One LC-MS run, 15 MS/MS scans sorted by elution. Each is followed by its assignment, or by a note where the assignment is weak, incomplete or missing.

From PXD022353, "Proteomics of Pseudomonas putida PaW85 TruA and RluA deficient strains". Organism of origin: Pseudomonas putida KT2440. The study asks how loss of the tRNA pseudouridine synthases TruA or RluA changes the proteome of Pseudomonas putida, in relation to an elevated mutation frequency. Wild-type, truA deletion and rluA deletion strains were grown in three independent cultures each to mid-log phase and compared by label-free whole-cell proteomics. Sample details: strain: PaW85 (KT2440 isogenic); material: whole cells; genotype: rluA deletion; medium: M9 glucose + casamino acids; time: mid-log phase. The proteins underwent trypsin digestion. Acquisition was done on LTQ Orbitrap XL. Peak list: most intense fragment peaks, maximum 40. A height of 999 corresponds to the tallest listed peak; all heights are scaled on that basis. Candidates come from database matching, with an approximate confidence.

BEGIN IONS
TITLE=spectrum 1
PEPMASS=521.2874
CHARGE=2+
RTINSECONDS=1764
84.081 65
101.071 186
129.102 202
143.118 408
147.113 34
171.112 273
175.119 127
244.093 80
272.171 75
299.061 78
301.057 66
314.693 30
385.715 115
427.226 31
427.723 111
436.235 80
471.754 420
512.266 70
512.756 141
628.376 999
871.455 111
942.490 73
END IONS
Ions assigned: {"84.081": "Imm-K-17", "101.071": "Imm-Q", "129.102": "y1-18", "143.118": "a2", "147.113": "y1", "171.112": "b2", "244.093": "int(QD)", "314.693": "y5^2", "427.226": "y7-18^2", "427.723": "y7-17^2", "436.235": "y7^2", "471.754": "y8^2", "628.376": "y5", "871.455": "y7", "942.490": "y8"}
Peptide matches:
#1 VAQDPRVEK (confidence 0.95)
Monoisotopic mass: 1040.5615 Da | Error: -1.2 ppm | Matched intensity: 82% | Backbone bonds with an ion: 4 of 8 | Residues the ladder does not order: Q3-D4, P5-E8

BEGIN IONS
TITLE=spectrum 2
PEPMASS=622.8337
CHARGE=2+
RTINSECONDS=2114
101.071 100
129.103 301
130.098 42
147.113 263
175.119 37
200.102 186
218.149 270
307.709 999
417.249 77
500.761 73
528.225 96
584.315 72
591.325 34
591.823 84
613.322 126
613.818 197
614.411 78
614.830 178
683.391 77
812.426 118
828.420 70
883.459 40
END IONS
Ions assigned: {"101.071": "Imm-Q", "129.103": "y1-18", "147.113": "y1", "584.315": "b5", "613.818": "precursor-18^2", "683.391": "b6", "812.426": "b7", "883.459": "b8"}
Peptide matches:
#1 RVEAQVEAQSK (confidence 0.99)
Monoisotopic mass: 1243.6521 Da | Error: +0.6 ppm | Matched intensity: 33% | Backbone bonds with an ion: 5 of 10 | Residues the ladder does not order: R1-Q5, Q9-S10

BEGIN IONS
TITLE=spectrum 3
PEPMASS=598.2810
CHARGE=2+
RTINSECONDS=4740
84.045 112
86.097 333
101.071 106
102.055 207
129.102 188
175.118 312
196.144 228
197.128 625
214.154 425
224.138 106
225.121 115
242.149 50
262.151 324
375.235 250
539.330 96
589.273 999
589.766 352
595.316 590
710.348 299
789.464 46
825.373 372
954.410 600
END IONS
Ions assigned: {"84.045": "Imm-E-18", "86.097": "Imm-L/I", "101.071": "a1", "102.055": "Imm-E", "175.118": "y1", "214.154": "a2", "224.138": "b2-18", "225.121": "b2-17", "242.149": "b2", "262.151": "y2", "375.235": "y3", "589.273": "precursor-18^2", "589.766": "precursor-17^2", "595.316": "y5", "710.348": "y6", "825.373": "y7", "954.410": "y8"}
Peptide matches:
#1 QLEDDGYISR (confidence 0.99)
Monoisotopic mass: 1194.5517 Da | Error: -3.5 ppm | Matched intensity: 82% | Backbone bonds with an ion: 7 of 9 | Residues the ladder does not order: Q1-L2, G6-Y7

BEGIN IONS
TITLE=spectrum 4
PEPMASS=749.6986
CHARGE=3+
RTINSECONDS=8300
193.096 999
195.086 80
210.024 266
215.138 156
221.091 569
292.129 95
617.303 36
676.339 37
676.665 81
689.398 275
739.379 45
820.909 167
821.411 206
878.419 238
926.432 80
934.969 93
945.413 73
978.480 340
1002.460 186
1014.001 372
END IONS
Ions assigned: {"193.096": "a2", "221.091": "b2", "292.129": "b3", "676.339": "y17^3", "739.379": "y12^2", "820.909": "y13^2", "821.411": "y13^2 M+1", "878.419": "y14^2", "934.969": "y15^2", "978.480": "y16^2", "1014.001": "y17^2"}
Peptide matches:
#1 GYASLDYHFDRYQSANLVK (confidence 0.90)
Monoisotopic mass: 2246.0756 Da | Error: -0.7 ppm | Matched intensity: 72% | Backbone bonds with an ion: 6 of 18 | Residues the ladder does not order: G1-Y2, H8-K19

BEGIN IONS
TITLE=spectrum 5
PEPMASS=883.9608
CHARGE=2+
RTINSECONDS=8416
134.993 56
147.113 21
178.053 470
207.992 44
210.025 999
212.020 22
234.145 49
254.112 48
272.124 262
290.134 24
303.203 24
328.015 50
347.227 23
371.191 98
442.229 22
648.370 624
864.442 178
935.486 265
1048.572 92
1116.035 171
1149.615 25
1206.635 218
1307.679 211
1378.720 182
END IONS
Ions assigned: {"147.113": "y1", "234.145": "y2", "272.124": "b3-18", "290.134": "b3", "347.227": "y3", "371.191": "b4-18", "442.229": "b5-18", "648.370": "y6", "864.442": "y8", "935.486": "y9", "1048.572": "y10", "1149.615": "y11", "1206.635": "y12", "1307.679": "y13", "1378.720": "y14"}
Peptide matches:
#1 TSTVATGTLASEPGFLSK (confidence 0.99)
Monoisotopic mass: 1765.9098 Da | Error: -1.6 ppm | Matched intensity: 55% | Backbone bonds with an ion: 12 of 17 | Residues the ladder does not order: T1-T3, S11-E12, P13-F15

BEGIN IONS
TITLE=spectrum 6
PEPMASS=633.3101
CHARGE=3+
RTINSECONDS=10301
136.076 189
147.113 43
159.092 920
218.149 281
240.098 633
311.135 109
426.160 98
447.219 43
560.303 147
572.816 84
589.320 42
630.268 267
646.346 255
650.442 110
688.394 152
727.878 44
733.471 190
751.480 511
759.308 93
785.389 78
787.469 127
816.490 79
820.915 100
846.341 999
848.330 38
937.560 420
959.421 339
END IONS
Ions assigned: {"136.076": "Imm-Y", "147.113": "y1", "218.149": "y2", "240.098": "b2-18", "311.135": "b3-18", "426.160": "b4-18", "447.219": "y5", "560.303": "y6", "572.816": "y11^2", "646.346": "y12^2", "688.394": "y7", "727.878": "y13^2", "785.389": "y14^2", "787.469": "y8", "820.915": "y15^2"}
Peptide matches:
#1 EQADYFEEVVKIGGDAK (confidence 0.99)
Monoisotopic mass: 1896.9105 Da | Error: -1.1 ppm | Matched intensity: 37% | Backbone bonds with an ion: 11 of 16 | Residues the ladder does not order: E1-Q2, E7-V9, G13-D15

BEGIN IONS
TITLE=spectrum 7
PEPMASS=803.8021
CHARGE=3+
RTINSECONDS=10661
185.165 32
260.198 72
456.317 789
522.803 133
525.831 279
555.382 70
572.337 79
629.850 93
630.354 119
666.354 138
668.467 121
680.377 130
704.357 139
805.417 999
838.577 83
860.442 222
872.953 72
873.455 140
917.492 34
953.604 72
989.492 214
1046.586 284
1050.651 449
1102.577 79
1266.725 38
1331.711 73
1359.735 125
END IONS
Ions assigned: {"260.198": "y2", "456.317": "y4", "522.803": "b9^2", "525.831": "y10^2", "555.382": "y5", "572.337": "b10^2", "629.850": "b11^2", "630.354": "b11^2 M+1", "668.467": "y6", "680.377": "b12^2", "838.577": "y8", "953.604": "y9", "1050.651": "y10", "1266.725": "y12", "1359.735": "b12"}
Peptide matches:
#1 KKYVHIGFAVDTPDGLLVPVIK (confidence 0.90)
Monoisotopic mass: 2408.3832 Da | Error: +0.5 ppm | Matched intensity: 52% | Backbone bonds with an ion: 10 of 21 | Residues the ladder does not order: K1-A9, G15-L16, P19-V20, I21-K22

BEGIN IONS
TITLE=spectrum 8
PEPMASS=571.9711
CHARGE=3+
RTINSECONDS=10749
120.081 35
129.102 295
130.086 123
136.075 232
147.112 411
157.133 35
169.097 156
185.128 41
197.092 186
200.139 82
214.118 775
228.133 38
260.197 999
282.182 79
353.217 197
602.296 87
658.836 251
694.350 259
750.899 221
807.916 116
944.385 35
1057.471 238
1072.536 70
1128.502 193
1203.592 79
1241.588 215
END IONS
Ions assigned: {"129.102": "y1-18", "130.086": "y1-17", "147.112": "y1", "157.133": "int(LA-28)", "185.128": "int(LA)", "197.092": "b2-17", "214.118": "b2", "228.133": "y4-17^2", "260.197": "y2", "602.296": "y9^2", "658.836": "y10^2", "694.350": "y11^2", "750.899": "y12^2", "807.916": "y13^2", "1072.536": "y8", "1203.592": "y9"}
Peptide matches:
#1 VNLALMEERWPDIK (confidence 0.99)
Monoisotopic mass: 1712.8920 Da | Error: -0.3 ppm | Matched intensity: 73% | Backbone bonds with an ion: 8 of 13 | Residues the ladder does not order: E7-D12

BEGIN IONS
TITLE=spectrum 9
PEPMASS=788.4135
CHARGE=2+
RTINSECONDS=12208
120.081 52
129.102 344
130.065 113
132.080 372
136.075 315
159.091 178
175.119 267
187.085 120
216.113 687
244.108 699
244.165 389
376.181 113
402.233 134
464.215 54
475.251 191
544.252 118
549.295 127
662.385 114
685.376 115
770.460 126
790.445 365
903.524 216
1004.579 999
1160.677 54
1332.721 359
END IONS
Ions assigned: {"120.081": "Imm-F", "129.102": "y1-18", "159.091": "Imm-W", "216.113": "a2", "244.108": "b2", "244.165": "y2", "402.233": "y4", "549.295": "y5", "662.385": "y6", "790.445": "y7", "903.524": "y8", "1004.579": "y9", "1160.677": "y11", "1332.721": "y13"}
Peptide matches:
#1 GWGDGVTIQLFSAPK (confidence 0.99)
Monoisotopic mass: 1574.8093 Da | Error: +2.0 ppm | Matched intensity: 71% | Backbone bonds with an ion: 9 of 14 | Residues the ladder does not order: G1-W2, G3-D4, G5-V6, S12-A13, P14-K15

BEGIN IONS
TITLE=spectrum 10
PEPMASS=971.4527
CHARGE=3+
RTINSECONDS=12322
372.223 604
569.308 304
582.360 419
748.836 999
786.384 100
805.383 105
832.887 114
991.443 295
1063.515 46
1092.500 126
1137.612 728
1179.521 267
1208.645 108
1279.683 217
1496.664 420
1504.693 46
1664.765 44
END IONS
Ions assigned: {"748.836": "y14^2", "805.383": "y7", "832.887": "y16^2", "991.443": "y9", "1092.500": "y10", "1179.521": "y11", "1496.664": "y14", "1664.765": "y16"}
Peptide matches:
#1 YNGVEAMEILGAPAPGYSTGEAMAEVER (confidence 0.60)

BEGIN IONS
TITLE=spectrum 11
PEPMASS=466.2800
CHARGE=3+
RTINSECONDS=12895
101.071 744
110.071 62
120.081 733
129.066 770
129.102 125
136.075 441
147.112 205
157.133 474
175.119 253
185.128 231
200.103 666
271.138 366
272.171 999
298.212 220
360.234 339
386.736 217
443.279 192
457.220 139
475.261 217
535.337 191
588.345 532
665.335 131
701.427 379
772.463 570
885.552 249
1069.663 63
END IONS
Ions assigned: {"101.071": "a2", "129.066": "b2", "157.133": "int(AL-28)", "175.119": "y1", "185.128": "int(AL)", "200.103": "b3", "271.138": "int(AAQ)", "298.212": "int(ALL)", "360.234": "y3", "386.736": "y7^2", "443.279": "y8^2", "475.261": "y4", "535.337": "y10^2", "588.345": "y5", "701.427": "y6", "772.463": "y7", "885.552": "y8", "1069.663": "y10"}
Peptide matches:
#1 GAAQALLALLDGKR (confidence 0.99)
Monoisotopic mass: 1395.8198 Da | Error: -1.2 ppm | Matched intensity: 70% | Backbone bonds with an ion: 10 of 13 | Residues the ladder does not order: G1-A2, A5-L6, G12-K13

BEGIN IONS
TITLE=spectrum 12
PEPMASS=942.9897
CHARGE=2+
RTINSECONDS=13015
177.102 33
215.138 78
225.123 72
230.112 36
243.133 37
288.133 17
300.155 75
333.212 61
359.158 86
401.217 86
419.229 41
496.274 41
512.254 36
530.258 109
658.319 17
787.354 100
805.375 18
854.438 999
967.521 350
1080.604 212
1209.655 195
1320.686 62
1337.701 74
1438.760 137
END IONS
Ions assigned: {"215.138": "a2", "225.123": "b2-18", "230.112": "int(TQ)", "243.133": "b2", "300.155": "b3", "333.212": "y3", "359.158": "int(TQE)", "419.229": "int(LGFT)", "496.274": "y4", "530.258": "b5-18", "658.319": "b6-18", "787.354": "b7-18", "805.375": "b7", "854.438": "y7", "967.521": "y8", "1080.604": "y9", "1209.655": "y10", "1320.686": "y11-17", "1337.701": "y11", "1438.760": "y12"}
Peptide matches:
#1 ELGFTQEIIPNFYSVK (confidence 0.50)
#2 EIGFTQEIIPNFYSVK (confidence 0.50)
I/L variants: identical fragment masses.

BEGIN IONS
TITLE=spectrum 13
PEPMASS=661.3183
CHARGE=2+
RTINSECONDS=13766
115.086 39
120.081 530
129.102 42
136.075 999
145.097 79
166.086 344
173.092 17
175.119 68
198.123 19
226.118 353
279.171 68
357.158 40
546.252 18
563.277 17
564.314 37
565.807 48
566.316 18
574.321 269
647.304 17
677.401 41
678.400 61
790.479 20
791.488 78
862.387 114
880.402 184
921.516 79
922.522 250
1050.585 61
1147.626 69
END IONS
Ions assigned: {"120.081": "Imm-F", "136.075": "Imm-Y", "166.086": "y1", "279.171": "y2", "546.252": "b5-17", "563.277": "b5", "647.304": "b6-17", "862.387": "b8-18", "880.402": "b8"}
Peptide matches:
#1 QSSFLTTDYIF (confidence 0.90)
Monoisotopic mass: 1320.6238 Da | Error: -1.3 ppm | Matched intensity: 58% | Backbone bonds with an ion: 4 of 10 | Residues the ladder does not order: Q1-L5, T6-D8
Likely co-fragmented peptide: TAPQMLIELFR/2 at m/z 659.86, with b2 173.092, y1 175.119, y4 564.314, y5 677.401, y6 790.479, y7 921.516

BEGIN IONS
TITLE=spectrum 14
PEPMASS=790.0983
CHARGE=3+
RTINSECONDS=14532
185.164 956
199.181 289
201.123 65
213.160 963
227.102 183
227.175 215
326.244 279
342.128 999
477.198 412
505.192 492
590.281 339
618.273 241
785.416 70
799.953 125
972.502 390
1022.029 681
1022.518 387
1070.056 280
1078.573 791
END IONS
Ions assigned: {"185.164": "a2", "199.181": "int(LL-28)", "213.160": "b2", "227.175": "int(LL)", "326.244": "b3", "785.416": "y7", "799.953": "y14^2", "972.502": "y17^2", "1022.029": "y18^2", "1070.056": "y19-17^2", "1078.573": "y19^2"}
Peptide matches:
#1 VLLVDDDVRNIFALTSALEHK (confidence 0.90)
Monoisotopic mass: 2367.2798 Da | Error: -2.8 ppm | Matched intensity: 62% | Backbone bonds with an ion: 5 of 20 | Residues the ladder does not order: V1-L2, V8-L14, T15-K21

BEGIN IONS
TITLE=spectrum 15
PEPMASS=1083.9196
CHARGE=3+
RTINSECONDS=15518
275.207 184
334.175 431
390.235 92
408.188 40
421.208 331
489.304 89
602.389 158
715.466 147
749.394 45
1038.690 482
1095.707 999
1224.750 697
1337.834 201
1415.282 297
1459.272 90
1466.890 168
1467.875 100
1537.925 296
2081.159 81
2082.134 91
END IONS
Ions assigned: {"275.207": "y2", "334.175": "b3", "390.235": "y3", "408.188": "int(PYF)", "421.208": "b4", "489.304": "y4", "602.389": "y5", "715.466": "y6", "749.394": "int(PYFVNK)", "1038.690": "y9", "1095.707": "y10", "1224.750": "y11", "1337.834": "y12", "1415.282": "y25^2", "1466.890": "y13", "1537.925": "y14", "2081.159": "y19"}
Peptide matches:
#1 GYLSPYFVNKPDTMVAELEGPLLLLVDKK (confidence 0.99)
Monoisotopic mass: 3248.7407 Da | Error: -1.1 ppm | Matched intensity: 94% | Backbone bonds with an ion: 14 of 28 | Residues the ladder does not order: G1-L3, P5-K10, P11-V15, P21-L23